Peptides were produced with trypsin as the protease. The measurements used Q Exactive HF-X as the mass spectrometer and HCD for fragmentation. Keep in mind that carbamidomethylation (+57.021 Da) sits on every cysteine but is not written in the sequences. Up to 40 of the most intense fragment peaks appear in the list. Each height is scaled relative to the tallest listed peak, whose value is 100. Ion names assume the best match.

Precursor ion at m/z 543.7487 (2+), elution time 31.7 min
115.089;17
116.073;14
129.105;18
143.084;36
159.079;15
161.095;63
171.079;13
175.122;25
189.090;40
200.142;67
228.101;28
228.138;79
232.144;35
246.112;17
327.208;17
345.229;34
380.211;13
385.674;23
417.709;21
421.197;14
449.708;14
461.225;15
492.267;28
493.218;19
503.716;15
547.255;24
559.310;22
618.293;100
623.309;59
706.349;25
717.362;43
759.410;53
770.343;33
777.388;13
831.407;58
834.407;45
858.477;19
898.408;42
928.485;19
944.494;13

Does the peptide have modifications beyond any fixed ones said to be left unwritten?
Affirmative: oxidation on M5 and oxidation on M7.

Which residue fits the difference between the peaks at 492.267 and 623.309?
A gap of 131.042 fits methionine (M), residue mass 131.040.

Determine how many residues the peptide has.
Residues: 10.

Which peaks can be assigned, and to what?
y1 175.122 | y2 232.144 | y3 345.229 | y4 492.267 | y5 623.309 | y6 770.343 | y6++ 385.674 | y7++ 421.197 | y8 898.408 | y8++ 449.708 | b2 189.090 | b3 246.112 | y5-CH4SO 559.310 | y6-CH4SO 706.349 | y7-CH4SO 777.388 | y8-CH4SO 834.407 | y8-CH4SO++ 417.709 | b2-H2O 171.079 | b3-H2O 228.101 | a2 161.095

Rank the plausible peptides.
TSGAM(ox)MM(ox)LGR (highly likely); or TSGAM(ox)M(ox)MLGR (less likely)
Too few site-determining ions to place the modification firmly.
Further peaks fit a co-eluting peptide: AALNVAENER [z=2] - b2 143.084 | y4 547.255 | y5 618.293 | y6 717.362 | y7 831.407 | y8 944.494